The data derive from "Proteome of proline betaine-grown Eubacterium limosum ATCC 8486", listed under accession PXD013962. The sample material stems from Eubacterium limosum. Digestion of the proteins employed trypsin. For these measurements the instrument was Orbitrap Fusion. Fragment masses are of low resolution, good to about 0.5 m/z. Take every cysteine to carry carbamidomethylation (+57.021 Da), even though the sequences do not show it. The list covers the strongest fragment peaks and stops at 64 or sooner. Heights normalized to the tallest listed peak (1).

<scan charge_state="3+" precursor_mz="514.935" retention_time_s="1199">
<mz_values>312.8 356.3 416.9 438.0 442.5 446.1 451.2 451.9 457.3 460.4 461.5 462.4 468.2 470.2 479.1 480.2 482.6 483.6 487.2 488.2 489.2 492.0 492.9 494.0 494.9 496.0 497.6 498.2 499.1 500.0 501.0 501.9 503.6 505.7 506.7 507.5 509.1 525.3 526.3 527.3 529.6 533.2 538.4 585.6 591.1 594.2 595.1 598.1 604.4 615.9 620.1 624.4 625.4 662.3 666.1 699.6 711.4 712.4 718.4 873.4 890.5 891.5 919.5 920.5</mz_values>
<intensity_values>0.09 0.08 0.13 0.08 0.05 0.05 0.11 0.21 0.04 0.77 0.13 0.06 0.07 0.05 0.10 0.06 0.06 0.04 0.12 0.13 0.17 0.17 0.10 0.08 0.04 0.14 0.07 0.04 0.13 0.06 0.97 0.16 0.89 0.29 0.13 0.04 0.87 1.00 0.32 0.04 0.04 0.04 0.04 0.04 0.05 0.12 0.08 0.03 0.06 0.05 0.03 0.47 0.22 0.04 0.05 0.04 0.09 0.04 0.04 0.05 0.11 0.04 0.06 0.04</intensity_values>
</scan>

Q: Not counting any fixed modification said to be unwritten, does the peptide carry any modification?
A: Negative.

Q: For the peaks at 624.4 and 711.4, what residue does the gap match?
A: The distance between the peaks is 87.0, which fits the residue mass of serine (S), 87.0.

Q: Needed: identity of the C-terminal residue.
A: That is lysine (K).

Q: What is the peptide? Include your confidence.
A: KVQTFNNSVGYASK (prob. 0.99)

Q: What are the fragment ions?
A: 525.3: y5, 501.0: b9-H2O²⁺, 509.1: prec-H2O³⁺, 460.4: b8²⁺, 624.4: y6, 526.3: y5 iso1, 625.4: y6 iso1, 416.9: b7²⁺, 594.2: y11²⁺, 451.2: y4-NH3 or b8-H2O²⁺, 312.8: y6²⁺, 711.4: y7, 356.3: b3 or y7²⁺, 468.2: y4, 604.4: b5, 919.5: b8, 470.2: y9²⁺, 718.4: b6, 457.3: b4, 712.4: y7 iso1, 538.4: b10²⁺, 920.5: b8 iso1